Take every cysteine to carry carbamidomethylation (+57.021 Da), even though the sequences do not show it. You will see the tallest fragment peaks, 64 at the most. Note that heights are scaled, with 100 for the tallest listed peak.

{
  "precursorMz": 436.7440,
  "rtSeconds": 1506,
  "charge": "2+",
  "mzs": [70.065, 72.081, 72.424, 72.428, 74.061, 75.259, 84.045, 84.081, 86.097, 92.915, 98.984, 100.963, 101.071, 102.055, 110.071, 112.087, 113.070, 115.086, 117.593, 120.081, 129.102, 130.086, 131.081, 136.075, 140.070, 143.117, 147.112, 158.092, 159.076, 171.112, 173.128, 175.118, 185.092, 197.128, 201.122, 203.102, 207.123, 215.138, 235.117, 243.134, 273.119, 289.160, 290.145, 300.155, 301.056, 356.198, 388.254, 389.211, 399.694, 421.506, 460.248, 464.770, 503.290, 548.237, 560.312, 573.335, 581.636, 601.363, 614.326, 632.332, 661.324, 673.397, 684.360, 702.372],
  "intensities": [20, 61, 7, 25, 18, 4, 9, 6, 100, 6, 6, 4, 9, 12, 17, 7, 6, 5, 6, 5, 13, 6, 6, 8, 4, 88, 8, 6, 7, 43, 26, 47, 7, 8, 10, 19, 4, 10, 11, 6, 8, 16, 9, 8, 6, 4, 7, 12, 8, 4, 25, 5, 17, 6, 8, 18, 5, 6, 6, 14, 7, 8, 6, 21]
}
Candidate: AVEIAVDR [99%]
PTMs: none | Formula: C37H65N11O13 | Theoretical neutral mass: 871.4763 Da | Error: -3.3 ppm | Share of listed intensity explained: 55% | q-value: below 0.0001 | Protein: Protein translocase subunit SecD (secD, A0A0K2GGE0) | Position in protein: 67-74 | Organism: Nitrospira moscoviensis
Interpreted peaks: 86.097 [L/I immonium], 143.117 [a2], 72.081 [V immonium], 175.118 [y1], 171.112 [b2], 460.248 [y4], 702.372 [y6], 573.335 [y5], 102.055 [E immonium], 389.211 [y3], 215.138 [int EI-CO], 84.045 [E-H2O immonium], 290.145 [y2], 273.119 [y2-NH3], 300.155 [b3], 112.087 [R-NH3 immonium], 158.092 [y1-NH3], 243.134 [int EI], 684.360 [y6-H2O]

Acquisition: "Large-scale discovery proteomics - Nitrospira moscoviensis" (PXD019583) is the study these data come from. The sample was obtained from Nitrospira moscoviensis. Proteins were digested with trypsin. What were the spectra measured on? Q Exactive.